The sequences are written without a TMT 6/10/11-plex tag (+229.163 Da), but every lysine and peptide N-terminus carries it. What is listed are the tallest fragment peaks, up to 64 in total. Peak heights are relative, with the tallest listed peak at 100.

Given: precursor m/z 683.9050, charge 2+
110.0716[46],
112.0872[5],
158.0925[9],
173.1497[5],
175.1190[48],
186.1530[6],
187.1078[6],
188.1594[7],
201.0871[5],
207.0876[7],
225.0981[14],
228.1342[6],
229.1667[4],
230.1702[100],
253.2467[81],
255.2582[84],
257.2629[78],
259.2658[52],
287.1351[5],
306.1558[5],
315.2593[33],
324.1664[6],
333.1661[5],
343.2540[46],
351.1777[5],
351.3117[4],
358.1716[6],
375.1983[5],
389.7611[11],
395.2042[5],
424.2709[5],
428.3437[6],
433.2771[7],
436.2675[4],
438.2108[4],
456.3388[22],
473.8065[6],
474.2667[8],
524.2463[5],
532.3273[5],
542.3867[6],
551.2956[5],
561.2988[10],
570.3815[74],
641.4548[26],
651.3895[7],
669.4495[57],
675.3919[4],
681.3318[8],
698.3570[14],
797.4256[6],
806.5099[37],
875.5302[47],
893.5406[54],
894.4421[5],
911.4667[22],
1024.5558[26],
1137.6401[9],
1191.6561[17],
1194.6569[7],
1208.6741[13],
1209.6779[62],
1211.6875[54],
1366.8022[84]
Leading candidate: LLNVHSVAER (very high, 99%)
PTMs: only the fixed ones
Chemical formula: C57[13C]4H104N17[15N]O17
Error: +1.7 ppm
Explained intensity: 62%
Bonds covered: 9 of 9
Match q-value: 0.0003
Order taken from the database: none
Fragment matches:
* 110.0716 = Imm-H
* 112.0872 = Imm-R-NH3
* 158.0925 = y1-NH3+
* 175.1190 = y1+
* 187.1078 = SV internal
* 201.0871 = AE internal
* 207.0876 = HS-H2O internal
* 225.0981 = HS internal
* 228.1342 = LN internal
* 230.1702 = whole tag
* 287.1351 = y2-NH3+
* 306.1558 = VHS-H2O internal
* 315.2593 = a1+
* 324.1664 = VHS internal
* 343.2540 = b1+
* 351.1777 = NVH internal
* 358.1716 = y3-NH3+
* 375.1983 = y3+
* 395.2042 = HSVA internal
* 428.3437 = a2+
* 438.2108 = NVHS internal
* 456.3388 = b2+
* 474.2667 = y4+
* 532.3273 = b8++
* 542.3867 = a3+
* 561.2988 = y5+
* 570.3815 = b3+
* 641.4548 = a4+
* 669.4495 = b4+
* 675.3919 = p-NH3++
* 681.3318 = y6-NH3+
* 698.3570 = y6+
* 797.4256 = y7+
* 806.5099 = b5+
* 875.5302 = b6-H2O+
* 893.5406 = b6+
* 894.4421 = y8-NH3+
* 911.4667 = y8+
* 1024.5558 = y9+
* 1366.8022 = p+

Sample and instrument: This one is from Lathyrus oleraceus subsp. oleraceus. Recorded for this sample: material: seed protein isolate. Protease: trypsin. Spectra were acquired on Q Exactive.